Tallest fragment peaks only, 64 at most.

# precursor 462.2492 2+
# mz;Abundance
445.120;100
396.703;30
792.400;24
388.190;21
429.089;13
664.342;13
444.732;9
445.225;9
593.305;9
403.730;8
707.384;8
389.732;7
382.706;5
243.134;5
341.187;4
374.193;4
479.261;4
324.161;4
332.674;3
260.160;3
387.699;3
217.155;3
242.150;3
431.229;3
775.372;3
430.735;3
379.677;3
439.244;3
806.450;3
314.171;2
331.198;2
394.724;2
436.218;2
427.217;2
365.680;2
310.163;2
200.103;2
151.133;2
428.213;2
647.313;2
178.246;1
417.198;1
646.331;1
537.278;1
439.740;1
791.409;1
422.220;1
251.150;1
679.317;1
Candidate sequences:
1) LHDINAQL, 99%
Modifications: none | Elemental formula: C40H66N12O13 | Matched intensity: 40% | Backbone bonds with an ion: 5 of 7 | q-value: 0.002 | Protein's organism: Homo sapiens | Residues whose order the peaks leave open: L1-H2, D3-I4
Peak labels: y2-H2O 242.15; y2-NH3 243.13; b2 251.15; y2 260.16; y3-NH3 314.17; b6-NH3++ 324.16; y3 331.20; b6++ 332.67; b7-H2O++ 387.70; b7-NH3++ 388.19; b7++ 396.70; y4-NH3 428.21; b4 479.26; b5 593.31; b6-H2O 646.33; b6-NH3 647.31; b6 664.34; b7-NH3 775.37; b7 792.40

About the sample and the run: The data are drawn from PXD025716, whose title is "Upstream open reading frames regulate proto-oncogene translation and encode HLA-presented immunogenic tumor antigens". The sample comes from Homo sapiens. Sample details: material: CD34-enriched hematopoietic progenitor cells from mobilized blood; clinical group: benign (no hematological malignancy); extract: HLA class I peptides (W6/32 immunoaffinity); method: nano-LC-MS/MS, Orbitrap Fusion Lumos, CID, positive. Was there a digestion step? No, the peptides were measured without protease treatment. These are CID spectra.